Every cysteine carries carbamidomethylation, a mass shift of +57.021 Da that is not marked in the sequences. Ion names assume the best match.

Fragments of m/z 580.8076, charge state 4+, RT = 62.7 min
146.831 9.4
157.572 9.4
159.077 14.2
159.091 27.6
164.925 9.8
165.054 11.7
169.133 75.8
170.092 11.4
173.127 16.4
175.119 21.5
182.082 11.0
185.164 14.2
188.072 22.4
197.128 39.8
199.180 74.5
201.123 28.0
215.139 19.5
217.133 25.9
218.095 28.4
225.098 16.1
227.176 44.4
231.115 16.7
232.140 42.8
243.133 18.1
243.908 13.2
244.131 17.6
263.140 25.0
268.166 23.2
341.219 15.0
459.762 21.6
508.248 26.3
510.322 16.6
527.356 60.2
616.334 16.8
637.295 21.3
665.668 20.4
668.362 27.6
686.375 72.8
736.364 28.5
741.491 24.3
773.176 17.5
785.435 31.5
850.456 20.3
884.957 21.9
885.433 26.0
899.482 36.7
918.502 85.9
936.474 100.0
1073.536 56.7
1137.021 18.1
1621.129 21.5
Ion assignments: y1 +R (175.119); y2 +G (232.140); y4 +FE (508.248); y5 +E (637.295); y6 +V (736.364); y8 +SI (936.474); y9 +H (1073.536); b2 +IL (227.176); a2 (199.180); imm W (159.091)
Top candidate: ILEPVLGWTTHHSIVEFEGR (prob. 90%)
Formula: C107H162N28O30
Share of listed intensity explained: 30%
Bonds covered: 8 of 19
Protein: Xylosidase/arabinosidase (MMYC01_204022, A0A175W794)
Taxon: Madurella mycetomatis
Measured neutral mass: 2319.201 Da

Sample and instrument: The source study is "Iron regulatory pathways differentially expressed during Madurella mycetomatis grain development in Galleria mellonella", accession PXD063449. The specimen is from Madurella mycetomatis. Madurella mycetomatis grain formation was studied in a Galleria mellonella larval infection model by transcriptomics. Sample details: strain: MM55; material: mycelia; treatment: iron limitation; time: 7 days; medium: iron-deplete yeast nitrogen base with glucose and glutamine, pH 6.5; extract: SDS lysate, FASP tryptic digest. The peptides result from digestion with trypsin. MS2 spectra: HCD, acquired on Q Exactive.